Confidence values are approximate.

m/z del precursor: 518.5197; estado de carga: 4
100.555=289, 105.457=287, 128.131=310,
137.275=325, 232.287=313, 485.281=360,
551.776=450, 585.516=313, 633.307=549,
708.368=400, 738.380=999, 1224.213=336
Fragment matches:
- 551.78: y9++
- 633.31: y10++
- 738.38: y12++
Rank 1: KAGNPQPLYEEIGDIRDR
Chance of being right: 60%
Measured neutral mass: 2070.050 Da

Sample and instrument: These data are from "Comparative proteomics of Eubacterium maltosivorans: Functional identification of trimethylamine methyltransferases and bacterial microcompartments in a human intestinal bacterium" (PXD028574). This sample is of Eubacterium maltosivorans origin. Conditions of this sample: material: cells; medium: basal medium with 2.5 g/L peptone and 2.5 g/L yeast extract; treatment: betaine; dose: 20 mM; time: late exponential phase. Protease for the digest: trypsin. Spectra from Orbitrap Exploris 480, fragmentation method HCD.